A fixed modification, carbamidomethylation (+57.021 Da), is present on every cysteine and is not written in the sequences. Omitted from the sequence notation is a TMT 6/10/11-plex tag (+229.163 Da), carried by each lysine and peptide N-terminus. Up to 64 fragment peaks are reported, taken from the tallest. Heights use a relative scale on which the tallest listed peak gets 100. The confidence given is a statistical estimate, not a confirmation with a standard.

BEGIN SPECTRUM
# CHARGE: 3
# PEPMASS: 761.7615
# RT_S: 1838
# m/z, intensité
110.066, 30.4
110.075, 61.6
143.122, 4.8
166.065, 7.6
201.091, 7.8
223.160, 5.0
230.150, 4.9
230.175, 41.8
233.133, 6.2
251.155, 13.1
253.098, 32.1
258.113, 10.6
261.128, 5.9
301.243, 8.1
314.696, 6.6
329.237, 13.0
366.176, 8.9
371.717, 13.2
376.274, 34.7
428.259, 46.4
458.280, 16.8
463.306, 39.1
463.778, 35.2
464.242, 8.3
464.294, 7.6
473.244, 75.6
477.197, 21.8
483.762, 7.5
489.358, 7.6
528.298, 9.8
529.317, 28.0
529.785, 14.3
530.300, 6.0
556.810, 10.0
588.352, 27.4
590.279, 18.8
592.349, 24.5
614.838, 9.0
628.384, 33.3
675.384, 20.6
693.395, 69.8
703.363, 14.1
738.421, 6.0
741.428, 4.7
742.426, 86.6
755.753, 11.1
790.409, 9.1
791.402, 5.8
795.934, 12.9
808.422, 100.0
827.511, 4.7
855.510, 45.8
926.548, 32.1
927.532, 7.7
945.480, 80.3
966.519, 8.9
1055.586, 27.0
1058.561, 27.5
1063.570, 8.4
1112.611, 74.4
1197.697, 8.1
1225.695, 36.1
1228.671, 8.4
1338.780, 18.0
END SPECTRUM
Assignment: VEAVNLAEGIIHDTESK (0.99)
Modified residues: only the fixed ones
Elemental formula: C94[13C]8H169N23[15N]2O33
Theoretical neutral mass: 2282.2524 Da
Precursor mass error: +4.5 ppm
Share of listed intensity explained: 67%
Neutral mass: 2282.263 Da
Order not fixed by the main ion series: none
Ion assignments:
* 301.243 = a1
* 329.237 = b1
* 366.176 = int IHD
* 376.274 = y1
* 458.280 = b2
* 463.306 = y2
* 464.242 = y6-H2O^2+
* 473.244 = y6^2+
* 529.317 = b3
* 529.785 = y7^2+
* 592.349 = y3
* 614.838 = y9^2+
* 628.384 = b4
* 675.384 = y4-H2O
* 693.395 = y4
* 738.421 = b12^2+
* 742.426 = b5
* 755.753 = precursor-H2O^3+
* 790.409 = y5-H2O
* 791.402 = y5-NH3
* 795.934 = b13^2+
* 808.422 = y5
* 827.511 = a6
* 855.510 = b6
* 926.548 = b7
* 945.480 = y6
* 1055.586 = b8
* 1058.561 = y7
* 1112.611 = b9
* 1197.697 = a10
* 1225.695 = b10
* 1228.671 = y9
* 1338.780 = b11

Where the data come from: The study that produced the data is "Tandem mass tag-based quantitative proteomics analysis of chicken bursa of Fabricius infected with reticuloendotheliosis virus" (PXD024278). The sample analysed here came from Gallus gallus. Recorded for this sample: strain: specific-pathogen-free chicken; material: bursa of Fabricius; fraction: 8. Protein digestion was performed with trypsin. The fragmentation method was HCD, and the measurements were made on Q Exactive Plus.